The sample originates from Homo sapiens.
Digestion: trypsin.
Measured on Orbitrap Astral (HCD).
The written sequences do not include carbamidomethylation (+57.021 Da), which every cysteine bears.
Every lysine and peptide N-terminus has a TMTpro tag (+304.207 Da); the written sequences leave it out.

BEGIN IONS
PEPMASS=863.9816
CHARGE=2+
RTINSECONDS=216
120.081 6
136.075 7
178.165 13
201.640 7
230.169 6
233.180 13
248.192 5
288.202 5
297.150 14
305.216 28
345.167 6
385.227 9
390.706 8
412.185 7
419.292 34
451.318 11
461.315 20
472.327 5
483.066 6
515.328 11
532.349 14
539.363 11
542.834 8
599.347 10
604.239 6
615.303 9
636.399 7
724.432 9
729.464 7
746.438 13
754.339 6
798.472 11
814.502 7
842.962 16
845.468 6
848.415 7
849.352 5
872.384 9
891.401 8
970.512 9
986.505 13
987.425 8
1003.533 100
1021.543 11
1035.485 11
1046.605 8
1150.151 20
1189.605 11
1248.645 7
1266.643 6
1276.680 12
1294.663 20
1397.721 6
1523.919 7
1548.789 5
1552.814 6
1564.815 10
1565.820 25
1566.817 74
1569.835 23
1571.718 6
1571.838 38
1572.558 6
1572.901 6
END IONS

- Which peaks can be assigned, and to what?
  305.22	intact tag
451.32	y1
461.32	b1
515.33	b2-NH3
532.35	b2
724.43	y3
970.51	y5
986.51	b6-NH3
1003.53	b6
1189.61	b7
1248.65	y8-H2O
1266.64	y8

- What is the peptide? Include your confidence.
  RAPQMDWSK
Estimated probability: 95%

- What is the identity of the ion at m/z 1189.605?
  At m/z 1189.605: b7, corresponding to the first 7 residues (RAPQMDW), charge 1+.

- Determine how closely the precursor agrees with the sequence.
  Theoretical m/z = 863.9814, thus error = +0.3 ppm.

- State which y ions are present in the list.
  y1, y3, y5 and y8.

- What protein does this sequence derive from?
  Na(+)/H(+) exchange regulatory cofactor NHE-RF1 (NHERF1, O14745), residues 342 to 350.